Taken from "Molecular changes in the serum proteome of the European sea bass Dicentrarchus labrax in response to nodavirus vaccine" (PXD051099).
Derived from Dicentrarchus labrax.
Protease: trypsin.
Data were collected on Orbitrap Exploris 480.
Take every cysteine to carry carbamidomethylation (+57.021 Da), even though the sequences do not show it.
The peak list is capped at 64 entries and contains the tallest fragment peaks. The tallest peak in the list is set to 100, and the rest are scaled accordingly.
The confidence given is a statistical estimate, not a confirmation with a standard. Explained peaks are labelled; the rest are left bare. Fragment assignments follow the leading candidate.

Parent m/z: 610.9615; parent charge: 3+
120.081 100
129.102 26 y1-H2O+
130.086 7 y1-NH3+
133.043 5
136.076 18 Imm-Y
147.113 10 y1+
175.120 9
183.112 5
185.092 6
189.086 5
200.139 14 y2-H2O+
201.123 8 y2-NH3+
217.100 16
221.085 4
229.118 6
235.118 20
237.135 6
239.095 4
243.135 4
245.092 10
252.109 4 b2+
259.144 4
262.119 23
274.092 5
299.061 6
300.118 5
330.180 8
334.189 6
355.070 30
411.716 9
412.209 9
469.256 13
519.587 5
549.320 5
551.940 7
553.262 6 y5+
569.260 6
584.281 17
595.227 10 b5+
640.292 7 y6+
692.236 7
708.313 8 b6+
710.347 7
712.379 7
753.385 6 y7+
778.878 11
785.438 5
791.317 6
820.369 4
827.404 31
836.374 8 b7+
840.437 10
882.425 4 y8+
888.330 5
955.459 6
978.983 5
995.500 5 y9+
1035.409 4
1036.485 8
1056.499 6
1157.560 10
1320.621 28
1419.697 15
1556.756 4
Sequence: HNPDMLQLELSGYDAK
Conf.: 90%
Modified residues: none
Chemical formula: C79H123N21O27S
Calculated monoisotopic mass: 1829.8618 Da
Mass error: +0.5 ppm
Share of listed intensity explained: 21%
Bond coverage: 9 of 15
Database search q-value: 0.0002
Protein's organism: Dicentrarchus labrax